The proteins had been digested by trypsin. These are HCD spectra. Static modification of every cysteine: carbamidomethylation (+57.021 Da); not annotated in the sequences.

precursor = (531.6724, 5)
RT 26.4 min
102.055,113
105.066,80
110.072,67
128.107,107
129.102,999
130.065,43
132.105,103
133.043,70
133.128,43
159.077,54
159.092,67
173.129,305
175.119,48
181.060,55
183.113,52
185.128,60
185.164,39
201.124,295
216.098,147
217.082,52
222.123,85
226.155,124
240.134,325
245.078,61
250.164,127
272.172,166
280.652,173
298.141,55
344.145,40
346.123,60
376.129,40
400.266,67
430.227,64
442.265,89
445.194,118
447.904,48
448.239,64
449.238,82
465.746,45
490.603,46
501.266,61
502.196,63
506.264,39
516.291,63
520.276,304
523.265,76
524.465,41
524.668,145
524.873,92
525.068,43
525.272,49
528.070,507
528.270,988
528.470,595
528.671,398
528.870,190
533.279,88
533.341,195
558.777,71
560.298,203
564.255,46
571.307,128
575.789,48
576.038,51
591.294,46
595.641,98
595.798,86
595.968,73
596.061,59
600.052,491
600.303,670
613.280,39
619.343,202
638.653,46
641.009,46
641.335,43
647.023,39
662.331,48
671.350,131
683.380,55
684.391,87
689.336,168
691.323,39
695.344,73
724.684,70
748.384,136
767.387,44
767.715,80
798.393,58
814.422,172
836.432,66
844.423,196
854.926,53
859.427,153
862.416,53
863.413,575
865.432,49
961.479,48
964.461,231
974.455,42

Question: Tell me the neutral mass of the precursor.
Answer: Applying (m/z − 1.00728) × 5 yields 2653.326 Da.

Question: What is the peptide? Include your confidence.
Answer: EKPKEEEWEKPKDAAGLECKPR (99%)

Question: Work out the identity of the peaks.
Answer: 175.119 y1, 272.172 y2, 400.266 y3, 560.298 y4, 280.652 y4(2+), 689.336 y5, 430.227 y7(2+), 465.746 y8(2+), 501.266 y9(2+), 558.777 y10(2+), 671.350 y12(2+), 447.904 y12(3+), 490.603 y13(3+), 595.641 y15(3+), 638.653 y16(3+), 724.684 y18(3+), 767.387 y19(3+), 240.134 b2-H2O, 102.055 a1, 528.070 prec-H2O(5+), 528.270 prec-NH3(5+), 613.280 internal PKEEE, 133.043 imm(C(cam)), 159.092 imm(W), 448.239 y12(3+) M+1, 528.470 prec-NH3(5+) M+1, 528.671 prec-NH3(5+) M+2, 528.870 prec-NH3(5+) M+3, 767.715 y19(3+) M+1